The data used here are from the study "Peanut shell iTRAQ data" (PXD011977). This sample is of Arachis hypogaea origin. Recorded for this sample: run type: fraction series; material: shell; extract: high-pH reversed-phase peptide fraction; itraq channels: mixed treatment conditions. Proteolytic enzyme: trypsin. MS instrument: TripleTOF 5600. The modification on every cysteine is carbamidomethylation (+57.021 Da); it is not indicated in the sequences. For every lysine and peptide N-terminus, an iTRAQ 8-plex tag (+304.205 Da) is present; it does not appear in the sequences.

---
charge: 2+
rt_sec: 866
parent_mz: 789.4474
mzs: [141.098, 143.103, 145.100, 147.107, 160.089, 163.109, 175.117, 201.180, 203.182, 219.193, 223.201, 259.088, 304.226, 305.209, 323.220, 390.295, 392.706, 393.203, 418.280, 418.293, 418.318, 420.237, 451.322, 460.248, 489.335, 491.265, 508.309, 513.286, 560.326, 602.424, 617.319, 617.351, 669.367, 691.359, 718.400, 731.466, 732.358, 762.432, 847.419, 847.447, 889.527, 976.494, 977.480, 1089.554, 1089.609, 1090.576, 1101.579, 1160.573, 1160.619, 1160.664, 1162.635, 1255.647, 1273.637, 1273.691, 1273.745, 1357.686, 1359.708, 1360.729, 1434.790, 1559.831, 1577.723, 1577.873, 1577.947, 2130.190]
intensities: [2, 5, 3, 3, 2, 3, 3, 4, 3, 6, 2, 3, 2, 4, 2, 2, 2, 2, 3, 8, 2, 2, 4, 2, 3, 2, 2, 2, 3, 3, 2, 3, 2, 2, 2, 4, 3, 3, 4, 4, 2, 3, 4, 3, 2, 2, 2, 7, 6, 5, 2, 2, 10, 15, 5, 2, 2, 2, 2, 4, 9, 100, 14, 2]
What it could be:
#1 LALEGTESQVAR [90%]
Formula: C60[13C]7H116N19[15N]O23; Theoretical neutral mass: 1576.8727 Da; Precursor error: +4.8 ppm; Intensity explained: 45%; Neutral mass: 1576.880 Da; Order not fixed by the main ion series: G5-T6, S8-A11
What each peak is: y(1) (175.12); y(5) (560.33); y(8) (847.42); y(10) (1089.55); y(11) (1160.57); b(1) (418.29); b(2) (489.34); b(3) (602.42); b(4) (731.47); b(6) (889.53); a(1) (390.30); precursor (1577.87); intact tag (305.21)